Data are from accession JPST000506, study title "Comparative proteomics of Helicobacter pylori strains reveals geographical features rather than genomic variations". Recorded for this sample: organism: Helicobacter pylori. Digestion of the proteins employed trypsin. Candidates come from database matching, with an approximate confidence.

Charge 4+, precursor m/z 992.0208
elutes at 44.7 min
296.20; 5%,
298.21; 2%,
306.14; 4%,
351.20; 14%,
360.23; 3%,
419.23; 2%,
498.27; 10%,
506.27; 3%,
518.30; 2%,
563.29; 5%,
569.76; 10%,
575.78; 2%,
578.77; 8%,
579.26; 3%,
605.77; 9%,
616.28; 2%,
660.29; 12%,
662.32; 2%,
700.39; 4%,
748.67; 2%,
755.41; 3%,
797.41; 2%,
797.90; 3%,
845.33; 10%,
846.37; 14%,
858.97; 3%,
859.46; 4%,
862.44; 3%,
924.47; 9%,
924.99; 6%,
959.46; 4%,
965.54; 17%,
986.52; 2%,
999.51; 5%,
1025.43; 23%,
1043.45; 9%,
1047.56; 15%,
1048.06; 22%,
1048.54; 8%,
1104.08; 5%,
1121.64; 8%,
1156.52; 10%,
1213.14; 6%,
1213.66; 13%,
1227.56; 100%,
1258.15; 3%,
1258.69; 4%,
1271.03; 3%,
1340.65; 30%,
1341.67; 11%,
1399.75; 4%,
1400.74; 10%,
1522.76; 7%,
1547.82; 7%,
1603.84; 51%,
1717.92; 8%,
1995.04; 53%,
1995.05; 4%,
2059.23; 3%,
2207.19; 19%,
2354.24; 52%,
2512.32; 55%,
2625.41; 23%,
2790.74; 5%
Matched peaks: [(351.20, "y3"), (498.27, "y4"), (755.41, "y7"), (965.54, "y9"), (1121.64, "y10"), (1399.75, "y12"), (700.39, "y12²⁺"), (1603.84, "y14"), (858.97, "y15²⁺"), (924.47, "y16²⁺"), (1995.04, "y17"), (1047.56, "y18²⁺"), (2207.19, "y19"), (1104.08, "y19²⁺"), (2354.24, "y20"), (1213.14, "y21²⁺"), (2512.32, "y22"), (2625.41, "y23"), (616.28, "b5"), (845.33, "b7"), (1043.45, "b9"), (1156.52, "b10"), (578.77, "b10²⁺"), (1227.56, "b11"), (1340.65, "b12"), (1025.43, "b9-H2O"), (569.76, "b10-H2O²⁺"), (605.77, "b11-NH3²⁺"), (662.32, "b12-NH3²⁺"), (1522.76, "b14-H2O"), (797.41, "b15-H2O²⁺"), (298.21, "int(LAL)"), (306.14, "int(SAF)"), (360.23, "int(FLV)"), (419.23, "int(ISAF)"), (797.90, "b15-H2O²⁺ 13C"), (1048.06, "y18²⁺ 13C")]
ID: EFTHTNDPTLALISAFLVFMLGFFMRPLGSLFFGK
ID confidence: 0.99
PTMs: none; Calculated mass: 3964.0460 Da; Order not fixed by the main ion series: E1-T5, N6-D7, P8-T9, G22-F23, F24-M25, P27-L28, G29-L31, F33-K35